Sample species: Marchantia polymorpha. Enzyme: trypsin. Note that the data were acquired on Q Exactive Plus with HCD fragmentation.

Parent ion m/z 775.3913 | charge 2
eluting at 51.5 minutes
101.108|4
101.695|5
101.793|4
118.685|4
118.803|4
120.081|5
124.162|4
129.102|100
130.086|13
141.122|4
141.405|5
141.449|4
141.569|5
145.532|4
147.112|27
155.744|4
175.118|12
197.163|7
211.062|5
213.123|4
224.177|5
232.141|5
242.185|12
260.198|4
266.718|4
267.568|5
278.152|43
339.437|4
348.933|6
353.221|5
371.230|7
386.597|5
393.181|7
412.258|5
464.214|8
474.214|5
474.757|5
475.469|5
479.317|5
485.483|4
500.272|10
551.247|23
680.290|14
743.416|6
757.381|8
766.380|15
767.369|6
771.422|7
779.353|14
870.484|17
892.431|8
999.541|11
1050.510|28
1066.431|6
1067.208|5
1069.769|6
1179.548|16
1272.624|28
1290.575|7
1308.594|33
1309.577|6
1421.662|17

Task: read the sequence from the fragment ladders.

The neutral mass calculated from the precursor m/z 775.3913 and charge 2+ is 1548.768 Da.

y ladder from the C-terminus, baseline water + proton = 19.018:
y1 147.112: +128.094 = K
y2 278.152: +131.040 = M
y3 393.181: +115.029 = D
y4 464.214: +71.033 = A
y5 551.247: +87.033 = S
y6 680.290: +129.043 = E
y7 779.353: +99.063 = V
y8 892.431: +113.078 = L/I
y10 1050.510: +158.079 = tentatively A + S, or G + T, order unknown
y11 1179.548: +129.038 = E
y12 1308.594: +129.046 = E
y13 1421.662: +113.068 = L/I
Beyond the last y ion, up to the whole peptide (MH+): 128.11 = K

The b series goes from the N-terminus, and its starting value is a proton (1.007):
b2 242.185: +241.178 = tentatively K + L/I, order unknown
b3 371.230: +129.045 = E
b4 500.272: +129.042 = E
b? 771.422: +271.150 = a stretch of undetermined residues
b? 870.484: +99.062 = V
b? 999.541: +129.057 = E
b? 1272.624: +273.083 = a stretch of undetermined residues
End of the b ladder to MH+ - H2O: 259.14 = tentatively K + M, order unknown

These singly charged ions give only part of the sequence: KLEE[158.079]LVESADMK. L is written for L/I.

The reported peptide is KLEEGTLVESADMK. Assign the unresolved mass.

- GT: calculated 158.069, observed 158.079
Whole peptide: calculated 1548.771 Da, measured 1548.768.

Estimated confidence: 99%
Identified fragments: 147.112 y1 +K, 278.152 y2 +M, 393.181 y3 +D, 464.214 y4 +A, 551.247 y5 +S, 680.290 y6 +E, 779.353 y7 +V, 892.431 y8 +L, 1050.510 y10 +GT, 1179.548 y11 +E, 1308.594 y12 +E, 1421.662 y13 +L, 242.185 b2 +KL, 371.230 b3 +E, 500.272 b4 +E, 771.422 b7 +GTL, 870.484 b8 +V, 999.541 b9 +E, 1272.624 b12 +SAD, 129.102 y1-H2O, 130.086 y1-NH3, 1290.575 y12-H2O, 224.177 b2-H2O, 353.221 b3-H2O, 101.108 a1, 766.380 precursor-H2O^2